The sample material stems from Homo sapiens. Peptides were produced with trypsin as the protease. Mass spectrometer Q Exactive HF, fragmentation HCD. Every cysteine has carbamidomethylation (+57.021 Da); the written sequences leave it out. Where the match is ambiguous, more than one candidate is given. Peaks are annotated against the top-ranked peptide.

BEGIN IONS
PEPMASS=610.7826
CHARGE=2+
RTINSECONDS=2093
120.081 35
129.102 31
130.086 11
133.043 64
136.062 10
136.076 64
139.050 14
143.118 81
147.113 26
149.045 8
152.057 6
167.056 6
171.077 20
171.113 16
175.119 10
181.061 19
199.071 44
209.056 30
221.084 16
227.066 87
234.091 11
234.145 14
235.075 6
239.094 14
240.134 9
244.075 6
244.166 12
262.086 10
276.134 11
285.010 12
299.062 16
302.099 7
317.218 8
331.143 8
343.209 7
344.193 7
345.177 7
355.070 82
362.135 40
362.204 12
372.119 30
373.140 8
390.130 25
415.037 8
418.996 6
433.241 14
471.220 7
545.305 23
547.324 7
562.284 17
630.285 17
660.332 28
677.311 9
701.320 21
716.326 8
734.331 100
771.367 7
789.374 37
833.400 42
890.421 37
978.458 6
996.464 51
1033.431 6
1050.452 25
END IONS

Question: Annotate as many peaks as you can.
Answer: y1-H2O = 129.102, y1-NH3 = 130.086, imm. C(cam) = 133.043, a2 = 143.118, y1 = 147.113, b2 = 171.113, internal-EDG = 302.099, y3 = 317.218, b3 = 331.143, y6 = 545.305, y7 = 660.332, y8-H2O = 771.367, y8 = 789.374, y9 = 890.421, y10-NH3 = 1033.431, y10 = 1050.452

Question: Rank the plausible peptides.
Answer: GICTEDGGNGIK, probability 99%

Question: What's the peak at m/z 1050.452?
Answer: The annotation at m/z 1050.452 is y10, which stands for the last 10 residues (CTEDGGNGIK), charge 1+.

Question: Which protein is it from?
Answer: Tyrosine-protein kinase JAK1 (JAK1, P23458), residues 942 to 953.

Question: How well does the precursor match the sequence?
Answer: Calc. m/z 610.7824, error +0.3 ppm.